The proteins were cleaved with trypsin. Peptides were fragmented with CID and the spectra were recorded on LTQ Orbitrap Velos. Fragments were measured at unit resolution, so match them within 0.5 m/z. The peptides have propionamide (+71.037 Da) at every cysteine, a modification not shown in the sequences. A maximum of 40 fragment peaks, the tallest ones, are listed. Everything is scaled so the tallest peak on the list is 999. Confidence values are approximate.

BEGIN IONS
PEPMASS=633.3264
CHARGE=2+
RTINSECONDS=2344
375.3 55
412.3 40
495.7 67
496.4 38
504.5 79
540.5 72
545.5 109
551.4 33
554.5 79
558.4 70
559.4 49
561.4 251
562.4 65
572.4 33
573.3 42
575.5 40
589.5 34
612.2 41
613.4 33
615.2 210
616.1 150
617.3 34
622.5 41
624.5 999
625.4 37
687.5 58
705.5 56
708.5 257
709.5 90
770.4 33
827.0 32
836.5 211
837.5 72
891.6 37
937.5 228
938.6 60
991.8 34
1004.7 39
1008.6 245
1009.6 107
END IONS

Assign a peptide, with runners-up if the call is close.
1. TGVATQFGELSR: 0.99

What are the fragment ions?
- 375.3: y3
- 504.5: y4
- 561.4: y5
- 708.5: y6
- 836.5: y7
- 937.5: y8
- 1008.6: y9
- 554.5: y10 2+
- 558.4: b6
- 705.5: b7
- 891.6: b9
- 1004.7: b10
- 545.5: y10-H2O 2+
- 412.3: b5-H2O
- 540.5: b6-H2O
- 687.5: b7-H2O
- 624.5: p-H2O 2+
- 562.4: y5 isotope
- 709.5: y6 isotope
- 837.5: y7 isotope
- 938.6: y8 isotope
- 1009.6: y9 isotope

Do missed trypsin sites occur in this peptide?
Zero missed sites.

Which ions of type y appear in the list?
y3, y4, y5, y6, y7, y8, y9 and y10.

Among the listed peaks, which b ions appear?
b6, b7, b9 and b10.